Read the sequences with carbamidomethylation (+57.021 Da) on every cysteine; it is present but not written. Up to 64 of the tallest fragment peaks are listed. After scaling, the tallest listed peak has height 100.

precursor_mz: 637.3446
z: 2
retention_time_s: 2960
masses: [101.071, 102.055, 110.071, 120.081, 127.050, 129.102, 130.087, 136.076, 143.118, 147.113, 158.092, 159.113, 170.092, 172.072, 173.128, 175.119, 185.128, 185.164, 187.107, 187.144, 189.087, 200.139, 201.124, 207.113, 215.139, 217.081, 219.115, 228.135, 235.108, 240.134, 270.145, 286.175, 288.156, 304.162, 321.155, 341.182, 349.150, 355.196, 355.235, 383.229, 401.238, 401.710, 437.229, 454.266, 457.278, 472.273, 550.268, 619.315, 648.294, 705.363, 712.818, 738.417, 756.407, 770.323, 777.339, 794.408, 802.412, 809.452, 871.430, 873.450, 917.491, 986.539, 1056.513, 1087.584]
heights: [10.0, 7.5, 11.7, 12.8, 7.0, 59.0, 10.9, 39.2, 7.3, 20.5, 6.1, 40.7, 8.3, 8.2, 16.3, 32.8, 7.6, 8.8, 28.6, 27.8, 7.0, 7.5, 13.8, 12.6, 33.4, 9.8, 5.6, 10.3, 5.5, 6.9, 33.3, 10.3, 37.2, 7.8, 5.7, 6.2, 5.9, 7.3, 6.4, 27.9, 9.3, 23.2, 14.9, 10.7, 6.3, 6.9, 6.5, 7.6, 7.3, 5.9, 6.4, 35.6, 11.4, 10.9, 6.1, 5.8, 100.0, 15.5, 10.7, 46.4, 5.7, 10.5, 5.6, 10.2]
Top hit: SVTIAPTM[+15.9949]GPGVK
Confidence in the match: 99%
PTMs: oxidation on M8
Calculated monoisotopic mass: 1272.6748 Da
Precursor mass error: -0.1 ppm
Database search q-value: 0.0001
Stretches of unproven order: S1-V2, T7-M8, G9-V12
Ion assignments: 129.10 y_1-H2O; 130.09 y_1-NH3; 147.11 y_1; 159.11 a_2; 173.13 int. VT-CO; 185.13 int. IA; 187.11 b_2; 187.14 int. TI-CO; 201.12 int. VT; 215.14 int. TI; 270.15 b_3-H2O; 286.18 y_3-NH3; 288.16 b_3; 383.23 b_4-H2O; 401.24 b_4; 401.71 y_8(2+); 437.23 y_9(2+); 454.27 b_5-H2O; 457.28 y_5; 472.27 b_5; 705.36 y_7; 738.42 y_8-CH4SO; 802.41 y_8; 809.45 y_9-CH4SO; 873.45 y_9; 986.54 y_10; 1087.58 y_11

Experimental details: Digestion enzyme: trypsin.